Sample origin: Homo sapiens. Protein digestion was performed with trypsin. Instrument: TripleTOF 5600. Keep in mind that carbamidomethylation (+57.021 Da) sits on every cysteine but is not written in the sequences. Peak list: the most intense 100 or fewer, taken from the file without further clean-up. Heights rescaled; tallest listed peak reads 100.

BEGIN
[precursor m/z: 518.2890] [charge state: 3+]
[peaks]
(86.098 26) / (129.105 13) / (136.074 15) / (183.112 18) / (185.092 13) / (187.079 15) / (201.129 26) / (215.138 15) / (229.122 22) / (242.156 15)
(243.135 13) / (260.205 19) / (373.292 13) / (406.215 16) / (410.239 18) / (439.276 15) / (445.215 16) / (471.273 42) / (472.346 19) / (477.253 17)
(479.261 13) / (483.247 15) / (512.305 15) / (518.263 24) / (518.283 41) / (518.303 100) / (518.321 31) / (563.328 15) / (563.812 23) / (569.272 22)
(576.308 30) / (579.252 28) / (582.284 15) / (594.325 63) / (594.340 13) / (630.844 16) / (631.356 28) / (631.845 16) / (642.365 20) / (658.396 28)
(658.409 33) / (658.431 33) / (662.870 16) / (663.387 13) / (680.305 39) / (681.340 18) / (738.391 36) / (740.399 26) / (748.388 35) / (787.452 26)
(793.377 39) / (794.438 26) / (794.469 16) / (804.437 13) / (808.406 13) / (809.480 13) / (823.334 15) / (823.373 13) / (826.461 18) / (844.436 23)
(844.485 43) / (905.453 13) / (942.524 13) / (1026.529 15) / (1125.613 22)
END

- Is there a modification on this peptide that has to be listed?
  No.

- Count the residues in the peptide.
  15 residues long.

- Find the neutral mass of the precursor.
  The m/z less the proton mass (1.00728), all multiplied by 3, is 1551.845 Da.

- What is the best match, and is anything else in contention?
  {"EVAKPSPGEGEVLLK": "99%"}

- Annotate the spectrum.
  [(86.098, "L/I immonium"), (229.122, "b2"), (410.239, "b4-H2O"), (471.273, "y9^2"), (472.346, "y4"), (582.284, "b12-NH3^2"), (594.325, "b6-H2O"), (658.409, "y6"), (662.870, "y13^2"), (748.388, "b8-H2O"), (787.452, "y7"), (826.461, "y8-H2O"), (844.485, "y8"), (1125.613, "y11")]

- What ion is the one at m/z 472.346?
  m/z 472.346 is labelled y4, which refers to the last 4 residues (VLLK), charge 1+.